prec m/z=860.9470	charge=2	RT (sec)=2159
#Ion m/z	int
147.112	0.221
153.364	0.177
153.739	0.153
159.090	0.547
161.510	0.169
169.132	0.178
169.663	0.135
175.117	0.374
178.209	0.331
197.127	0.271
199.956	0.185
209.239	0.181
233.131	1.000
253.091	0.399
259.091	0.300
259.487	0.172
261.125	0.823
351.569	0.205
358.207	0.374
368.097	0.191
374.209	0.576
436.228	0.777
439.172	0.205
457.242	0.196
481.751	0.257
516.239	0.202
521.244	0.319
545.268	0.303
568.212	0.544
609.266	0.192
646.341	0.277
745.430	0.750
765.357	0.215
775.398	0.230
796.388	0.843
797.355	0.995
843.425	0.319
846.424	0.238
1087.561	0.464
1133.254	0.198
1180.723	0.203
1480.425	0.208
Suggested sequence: M(+15.99)IIM(+15.99)IAAVAENNTLGK
Probability: 0.99
Competing matches: -
PTMs: oxidation on M1 and oxidation on M4 | Monoisotopic mass: 1719.8899 Da | Error: -6.1 ppm | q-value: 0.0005 | Taxon: Flavobacterium johnsoniae | Precursor neutral mass: 1719.879 Da
Fragment assignments: y1 147.11, b2-CH4SO 197.13, a2 233.13, b2 261.13, b3 374.21, b4-CH4SO 457.24, b4 521.24, y6 646.34, y7 775.40, y8 846.42, y11 1087.56

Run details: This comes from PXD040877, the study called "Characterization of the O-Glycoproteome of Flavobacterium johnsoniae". Organism(s): Flavobacterium johnsoniae UW101. Experimental condition: strain: UW101; material: soluble fraction; extract: SDS-PAGE gel bands, trypsin digest. The enzyme used for digestion was trypsin. The instrument was Orbitrap Fusion Lumos.